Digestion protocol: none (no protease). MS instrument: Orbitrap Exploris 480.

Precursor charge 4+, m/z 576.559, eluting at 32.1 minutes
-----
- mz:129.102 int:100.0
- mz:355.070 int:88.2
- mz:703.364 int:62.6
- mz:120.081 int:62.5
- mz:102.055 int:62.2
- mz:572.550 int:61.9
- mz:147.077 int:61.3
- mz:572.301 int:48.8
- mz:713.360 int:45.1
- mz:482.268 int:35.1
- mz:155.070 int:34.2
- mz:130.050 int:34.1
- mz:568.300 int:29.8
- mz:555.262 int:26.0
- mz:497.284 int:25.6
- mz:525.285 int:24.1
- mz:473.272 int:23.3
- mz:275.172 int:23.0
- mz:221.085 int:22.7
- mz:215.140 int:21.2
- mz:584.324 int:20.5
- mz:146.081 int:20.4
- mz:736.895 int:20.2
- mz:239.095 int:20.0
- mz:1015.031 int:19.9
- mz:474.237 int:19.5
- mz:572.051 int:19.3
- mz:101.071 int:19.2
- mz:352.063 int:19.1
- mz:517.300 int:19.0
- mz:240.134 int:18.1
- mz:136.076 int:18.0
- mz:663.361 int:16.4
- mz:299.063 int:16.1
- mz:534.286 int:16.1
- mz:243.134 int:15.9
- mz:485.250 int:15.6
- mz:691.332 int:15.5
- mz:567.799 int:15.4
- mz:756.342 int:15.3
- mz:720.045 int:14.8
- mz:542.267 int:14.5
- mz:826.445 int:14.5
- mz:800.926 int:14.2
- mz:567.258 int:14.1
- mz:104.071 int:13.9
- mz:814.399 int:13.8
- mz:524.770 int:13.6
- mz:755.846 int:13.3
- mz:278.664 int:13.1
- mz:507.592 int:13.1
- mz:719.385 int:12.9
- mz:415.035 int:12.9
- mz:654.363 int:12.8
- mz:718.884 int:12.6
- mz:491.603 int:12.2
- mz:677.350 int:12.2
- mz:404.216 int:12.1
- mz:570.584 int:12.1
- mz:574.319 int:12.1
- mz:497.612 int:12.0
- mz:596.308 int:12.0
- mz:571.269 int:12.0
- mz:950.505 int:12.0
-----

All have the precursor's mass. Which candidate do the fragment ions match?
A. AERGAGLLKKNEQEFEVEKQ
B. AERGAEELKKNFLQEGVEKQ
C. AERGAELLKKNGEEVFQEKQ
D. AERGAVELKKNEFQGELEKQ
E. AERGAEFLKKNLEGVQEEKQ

AERGAVELKKNEFQGELEKQ, option D. Match counts for b and y ions: 7 for A, 7 for B, 6 for C, 17 for D and 6 for E.

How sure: high, 99%
Peak assignments: [(147.08, "y1 +Q"), (275.17, "y2 +K"), (404.22, "y3 +E"), (517.30, "y4 +L"), (703.36, "y6 +GE"), (485.25, "b5"), (584.32, "b6 +V"), (713.36, "b7 +E"), (826.45, "b8 +L"), (663.36, "b12++"), (736.90, "b13++ +F"), (491.60, "b13+++"), (800.93, "b14++ +Q"), (534.29, "b14+++"), (596.31, "b16+++ +GE"), (950.51, "b17++ +L"), (1015.03, "b18++ +E"), (130.05, "y1-NH3"), (814.40, "y7-NH3"), (654.36, "b12-H2O++"), (572.05, "prec-H2O++++"), (572.30, "prec-NH3++++"), (101.07, "Imm-Q"), (102.06, "Imm-E"), (120.08, "Imm-F"), (572.55, "prec-NH3++++ 13C")]